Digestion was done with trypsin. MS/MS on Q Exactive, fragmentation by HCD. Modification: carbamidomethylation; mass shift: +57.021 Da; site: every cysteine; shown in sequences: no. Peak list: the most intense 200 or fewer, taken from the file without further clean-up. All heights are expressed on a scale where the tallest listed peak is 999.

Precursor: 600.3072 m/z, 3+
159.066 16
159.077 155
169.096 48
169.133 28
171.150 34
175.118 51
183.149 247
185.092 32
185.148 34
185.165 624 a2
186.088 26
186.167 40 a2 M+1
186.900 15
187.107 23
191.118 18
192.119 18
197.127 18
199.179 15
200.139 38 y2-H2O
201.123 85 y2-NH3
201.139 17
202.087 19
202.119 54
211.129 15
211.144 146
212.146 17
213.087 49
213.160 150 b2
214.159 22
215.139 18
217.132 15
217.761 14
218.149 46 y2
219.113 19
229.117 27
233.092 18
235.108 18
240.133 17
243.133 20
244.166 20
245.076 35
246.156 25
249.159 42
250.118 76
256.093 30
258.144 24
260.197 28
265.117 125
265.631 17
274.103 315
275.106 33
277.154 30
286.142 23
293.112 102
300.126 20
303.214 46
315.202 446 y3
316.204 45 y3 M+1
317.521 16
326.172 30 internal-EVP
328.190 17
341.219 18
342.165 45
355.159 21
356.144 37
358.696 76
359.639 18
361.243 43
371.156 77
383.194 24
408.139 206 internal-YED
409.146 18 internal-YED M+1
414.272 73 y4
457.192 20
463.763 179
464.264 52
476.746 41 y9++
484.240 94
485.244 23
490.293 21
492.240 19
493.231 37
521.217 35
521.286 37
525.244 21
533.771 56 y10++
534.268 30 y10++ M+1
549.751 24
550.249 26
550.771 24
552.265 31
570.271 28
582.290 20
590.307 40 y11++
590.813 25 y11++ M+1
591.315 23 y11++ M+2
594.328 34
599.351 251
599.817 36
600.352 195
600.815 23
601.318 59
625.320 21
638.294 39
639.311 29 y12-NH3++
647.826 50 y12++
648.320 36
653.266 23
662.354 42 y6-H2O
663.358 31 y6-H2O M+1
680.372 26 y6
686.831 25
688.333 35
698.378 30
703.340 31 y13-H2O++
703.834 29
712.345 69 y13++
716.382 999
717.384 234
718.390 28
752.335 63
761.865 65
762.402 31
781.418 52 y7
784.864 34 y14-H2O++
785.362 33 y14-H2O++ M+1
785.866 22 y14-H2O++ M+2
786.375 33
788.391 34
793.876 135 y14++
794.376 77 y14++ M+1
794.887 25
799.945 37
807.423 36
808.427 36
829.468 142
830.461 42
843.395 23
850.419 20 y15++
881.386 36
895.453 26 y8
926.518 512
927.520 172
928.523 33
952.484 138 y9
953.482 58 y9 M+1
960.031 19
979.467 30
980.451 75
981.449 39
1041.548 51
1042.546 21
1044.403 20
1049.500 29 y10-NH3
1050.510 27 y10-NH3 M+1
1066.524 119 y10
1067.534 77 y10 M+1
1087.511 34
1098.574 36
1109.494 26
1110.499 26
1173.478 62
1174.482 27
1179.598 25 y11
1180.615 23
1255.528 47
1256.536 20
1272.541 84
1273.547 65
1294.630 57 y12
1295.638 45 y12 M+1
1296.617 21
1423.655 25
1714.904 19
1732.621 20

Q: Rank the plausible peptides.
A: VIYEDLNGNTHEVPAK
Confidence: probable
Likely co-fragmented peptide: TGDPLPEETLK, charge 2, m/z 600.31; its peaks: b2 159.08, y2 260.20, b3 274.10, y3 361.24, b4 371.16, b5 484.24, y6 716.38, y7 829.47, y8 926.52, y9 1041.55, y10 1098.57